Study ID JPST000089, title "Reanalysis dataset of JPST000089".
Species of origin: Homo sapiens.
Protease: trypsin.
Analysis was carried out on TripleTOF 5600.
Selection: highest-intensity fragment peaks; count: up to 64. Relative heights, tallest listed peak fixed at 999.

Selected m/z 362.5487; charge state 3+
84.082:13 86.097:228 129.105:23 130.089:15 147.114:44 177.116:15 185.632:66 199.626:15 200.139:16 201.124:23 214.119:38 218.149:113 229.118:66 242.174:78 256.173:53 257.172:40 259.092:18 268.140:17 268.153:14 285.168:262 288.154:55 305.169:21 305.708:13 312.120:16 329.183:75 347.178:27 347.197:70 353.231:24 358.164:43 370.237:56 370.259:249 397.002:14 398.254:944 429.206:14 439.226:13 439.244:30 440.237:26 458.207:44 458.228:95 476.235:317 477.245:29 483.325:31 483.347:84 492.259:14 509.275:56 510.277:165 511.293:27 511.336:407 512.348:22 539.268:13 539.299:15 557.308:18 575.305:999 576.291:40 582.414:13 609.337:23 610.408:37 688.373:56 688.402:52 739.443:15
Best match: RQIIVEEAK [99%]
Modifications: none
Precursor error: +0.2 ppm
Protein's organism: Homo sapiens
Measured neutral mass: 1084.624 Da
Annotated peaks:
84.082 immonium K-17
86.097 immonium L/I
147.114 y1
199.626 b3^2
200.139 y2-18
201.124 y2-17
218.149 y2
229.118 VE internal
256.173 b4^2
257.172 a2
259.092 EE internal
268.140 b2-17
285.168 b2
288.154 y5^2
305.708 b5^2
329.183 y3-18
347.197 y3
358.164 VEE internal
370.259 a3
398.254 b3
458.228 y4-18
476.235 y4
511.336 b4
575.305 y5
582.414 a5
610.408 b5
739.443 b6